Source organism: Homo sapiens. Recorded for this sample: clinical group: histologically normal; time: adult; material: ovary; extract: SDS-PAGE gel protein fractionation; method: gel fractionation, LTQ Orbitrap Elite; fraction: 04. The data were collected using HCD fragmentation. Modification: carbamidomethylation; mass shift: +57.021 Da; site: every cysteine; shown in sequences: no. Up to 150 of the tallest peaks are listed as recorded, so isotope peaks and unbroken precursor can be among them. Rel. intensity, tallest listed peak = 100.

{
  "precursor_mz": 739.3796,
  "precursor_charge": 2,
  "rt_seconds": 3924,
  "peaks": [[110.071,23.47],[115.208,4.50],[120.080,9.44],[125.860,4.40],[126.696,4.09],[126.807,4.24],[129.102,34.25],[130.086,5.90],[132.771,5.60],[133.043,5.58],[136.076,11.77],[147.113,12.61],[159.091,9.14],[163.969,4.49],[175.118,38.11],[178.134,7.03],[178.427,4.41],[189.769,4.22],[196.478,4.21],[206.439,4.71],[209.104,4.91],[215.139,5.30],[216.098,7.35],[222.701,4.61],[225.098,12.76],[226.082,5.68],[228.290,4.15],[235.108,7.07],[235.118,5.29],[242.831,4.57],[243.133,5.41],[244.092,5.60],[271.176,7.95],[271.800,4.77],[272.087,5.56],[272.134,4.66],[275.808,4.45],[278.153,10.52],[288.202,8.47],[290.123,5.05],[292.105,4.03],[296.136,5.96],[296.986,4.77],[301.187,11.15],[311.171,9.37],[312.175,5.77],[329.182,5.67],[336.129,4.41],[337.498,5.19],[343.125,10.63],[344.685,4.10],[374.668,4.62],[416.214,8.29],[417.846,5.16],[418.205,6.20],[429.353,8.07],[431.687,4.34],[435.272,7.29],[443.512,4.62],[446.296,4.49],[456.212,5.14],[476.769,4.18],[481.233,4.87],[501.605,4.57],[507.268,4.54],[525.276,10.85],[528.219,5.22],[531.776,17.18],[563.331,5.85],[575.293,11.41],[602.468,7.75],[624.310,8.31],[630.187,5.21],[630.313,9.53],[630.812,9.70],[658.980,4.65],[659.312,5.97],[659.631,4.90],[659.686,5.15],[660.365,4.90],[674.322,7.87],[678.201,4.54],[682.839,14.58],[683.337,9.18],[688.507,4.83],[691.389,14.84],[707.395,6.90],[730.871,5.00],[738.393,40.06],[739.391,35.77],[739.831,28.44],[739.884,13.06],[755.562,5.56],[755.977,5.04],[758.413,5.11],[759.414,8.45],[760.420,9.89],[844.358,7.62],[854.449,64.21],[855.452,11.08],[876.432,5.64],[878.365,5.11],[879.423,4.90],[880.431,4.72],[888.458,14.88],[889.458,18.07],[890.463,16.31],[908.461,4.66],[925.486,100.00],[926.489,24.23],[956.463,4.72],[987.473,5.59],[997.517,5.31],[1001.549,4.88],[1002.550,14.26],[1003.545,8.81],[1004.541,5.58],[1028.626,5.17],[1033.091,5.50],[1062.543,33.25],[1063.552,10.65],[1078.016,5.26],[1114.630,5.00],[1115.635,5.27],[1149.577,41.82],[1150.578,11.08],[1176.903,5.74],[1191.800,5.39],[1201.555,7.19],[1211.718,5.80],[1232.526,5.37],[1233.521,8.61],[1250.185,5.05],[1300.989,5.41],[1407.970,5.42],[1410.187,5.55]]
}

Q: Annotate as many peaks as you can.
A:
y7 925.486
y6 854.449
y9 1149.577
y1 175.118
y8 1062.543
y7 13C 926.489
imm(H) 110.071
y8^2 531.776
y5 691.389
y11^2 682.839
internal SH 225.098
imm(Y) 136.076
y9^2 575.293
a3 301.187
y6 13C 855.452
y9 13C 1150.578
y8 13C 1063.552
y10-17^2 630.812
y10-18^2 630.313
imm(F) 120.080
b3-18 311.171
y11^2 13C 683.337
y2 288.202
b6 624.310
b4 416.214
y2-17 271.176
y11-17^2 674.322
internal SQ 216.098
y3 435.272
internal AY 235.108
internal SHA 296.136
y4 563.331
b3 329.182
precursor-17^2 730.871
internal HA 209.104
y7-17 908.461

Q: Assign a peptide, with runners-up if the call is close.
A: LSQSHAYQQFLR - very high

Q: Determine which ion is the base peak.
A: m/z 925.486, ion y7, the last 7 residues (AYQQFLR), charge 1+.

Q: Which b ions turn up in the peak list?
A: b3, b4 and b6.